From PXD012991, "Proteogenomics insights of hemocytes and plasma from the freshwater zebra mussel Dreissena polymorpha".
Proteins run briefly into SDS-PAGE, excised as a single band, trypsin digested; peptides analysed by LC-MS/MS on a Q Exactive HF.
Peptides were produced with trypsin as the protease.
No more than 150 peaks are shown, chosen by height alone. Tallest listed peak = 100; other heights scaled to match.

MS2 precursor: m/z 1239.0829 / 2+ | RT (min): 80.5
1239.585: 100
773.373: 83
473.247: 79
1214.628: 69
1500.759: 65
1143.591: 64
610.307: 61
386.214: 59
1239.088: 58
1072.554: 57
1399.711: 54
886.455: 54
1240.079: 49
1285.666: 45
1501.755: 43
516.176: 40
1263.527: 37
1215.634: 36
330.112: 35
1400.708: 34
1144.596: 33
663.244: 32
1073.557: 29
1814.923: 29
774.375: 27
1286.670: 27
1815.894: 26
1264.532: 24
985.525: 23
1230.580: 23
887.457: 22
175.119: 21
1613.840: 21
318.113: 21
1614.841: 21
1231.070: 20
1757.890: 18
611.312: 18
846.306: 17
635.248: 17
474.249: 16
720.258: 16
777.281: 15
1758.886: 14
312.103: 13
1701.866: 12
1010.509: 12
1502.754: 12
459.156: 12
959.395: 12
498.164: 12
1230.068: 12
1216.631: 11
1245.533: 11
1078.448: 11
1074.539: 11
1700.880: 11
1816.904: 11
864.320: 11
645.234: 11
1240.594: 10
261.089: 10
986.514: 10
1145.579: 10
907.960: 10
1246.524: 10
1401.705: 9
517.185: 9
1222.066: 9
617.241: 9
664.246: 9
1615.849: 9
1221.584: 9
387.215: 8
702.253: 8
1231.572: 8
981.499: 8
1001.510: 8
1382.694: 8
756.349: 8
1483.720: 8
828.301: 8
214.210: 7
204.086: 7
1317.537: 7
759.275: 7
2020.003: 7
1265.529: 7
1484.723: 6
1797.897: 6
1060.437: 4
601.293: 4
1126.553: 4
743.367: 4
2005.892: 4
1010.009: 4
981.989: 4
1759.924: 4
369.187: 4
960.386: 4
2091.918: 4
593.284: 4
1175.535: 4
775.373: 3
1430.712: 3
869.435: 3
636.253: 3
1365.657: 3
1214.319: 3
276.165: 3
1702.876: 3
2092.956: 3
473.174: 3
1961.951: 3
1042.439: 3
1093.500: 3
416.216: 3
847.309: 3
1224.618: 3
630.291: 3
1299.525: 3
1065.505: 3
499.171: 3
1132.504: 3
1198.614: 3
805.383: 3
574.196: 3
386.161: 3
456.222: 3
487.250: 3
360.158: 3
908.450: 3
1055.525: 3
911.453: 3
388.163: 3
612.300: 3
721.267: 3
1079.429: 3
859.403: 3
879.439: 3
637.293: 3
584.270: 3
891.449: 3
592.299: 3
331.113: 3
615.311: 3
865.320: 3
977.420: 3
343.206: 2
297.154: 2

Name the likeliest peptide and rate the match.
(pyro)-QSMEGFGGSLTNAAASVIYHSPNR
Reliability: 99%

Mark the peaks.
y(1)+ (175.119), internal ME (261.089), b(3)-H2O+ (312.103), internal MEG (318.113), b(3)+ (330.112), b(3)+ iso1 (331.113), y(3)-NH3+ (369.187), y(3)+ (386.214), y(3)+ iso1 (387.215), internal YHS (388.163), internal SLTN (416.216), y(4)-NH3+ (456.222), b(4)+ (459.156), y(4)+ (473.247), y(4)+ iso1 (474.249), b(5)-H2O+ (498.164), b(5)-H2O+ iso1 (499.171), b(5)+ (516.176), y(5)-H2O+ (592.299), y(5)-NH3+ (593.284), y(5)+ (610.307), y(5)+ iso1 (611.312), a(6)+ (635.248), a(6)+ iso1 (636.253), b(6)-H2O+ (645.234), b(6)+ (663.244), b(6)+ iso1 (664.246), b(7)-H2O+ (702.253), b(7)+ (720.258), b(7)+ iso1 (721.267), y(6)-NH3+ (756.349), b(8)-H2O+ (759.275), y(6)+ (773.373), y(6)+ iso1 (774.375), y(6)+ iso2 (775.373), b(8)+ (777.281), b(9)-H2O+ (846.306), b(9)-H2O+ iso1 (847.309), b(9)+ (864.320), b(9)+ iso1 (865.320), y(7)-NH3+ (869.435), y(7)+ (886.455), y(7)+ iso1 (887.457), y(18)++ (907.960), b(10)-H2O+ (959.395), b(10)-NH3+ (960.386), y(19)++ (981.499), y(8)+ (985.525), y(20)++ (1010.009), y(9)-NH3+ (1055.525), b(11)-H2O+ (1060.437), y(9)+ (1072.554), y(9)+ iso1 (1073.557), y(21)++ (1074.539), b(11)+ (1078.448), y(10)-NH3+ (1126.553), y(10)+ (1143.591), y(10)+ iso1 (1144.596), y(11)+ (1214.628), y(11)+ iso1 (1215.634), y(11)+ iso2 (1216.631), parent-H2O++ (1230.068), parent-NH3++ (1230.580), parent++ (1239.088), parent++ iso1 (1239.585), parent++ iso2 (1240.079), b(13)-H2O+ (1245.533), b(13)+ (1263.527), b(13)+ iso1 (1264.532), b(13)+ iso2 (1265.529), y(12)+ (1285.666), y(12)+ iso1 (1286.670), b(14)-NH3+ (1317.537), y(13)-NH3+ (1382.694), y(13)+ (1399.711), y(13)+ iso1 (1400.708), y(13)+ iso2 (1401.705), y(14)-NH3+ (1483.720), y(14)-NH3+ iso1 (1484.723), y(14)+ (1500.759), y(14)+ iso1 (1501.755), y(14)+ iso2 (1502.754), y(15)+ (1613.840), y(15)+ iso1 (1614.841), y(15)+ iso2 (1615.849), y(16)+ (1700.880), y(17)+ (1757.890), y(17)+ iso1 (1758.886), y(18)-NH3+ (1797.897), y(18)+ (1814.923)

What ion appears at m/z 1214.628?
m/z 1214.628, ion y(11)+, the last 11 residues (AASVIYHSPNR), charge 1+.

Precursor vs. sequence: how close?
The calculated m/z equals 1239.0793; accordingly, the error equals +2.9 ppm.

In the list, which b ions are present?
b3, b4, b5, b6, b7, b8, b9, b11 and b13.

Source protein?
Glucosylceramidase (DPMN_085471, A0A9D4BLY6), residues 69 to 92; number of other genes with the same peptide: 1.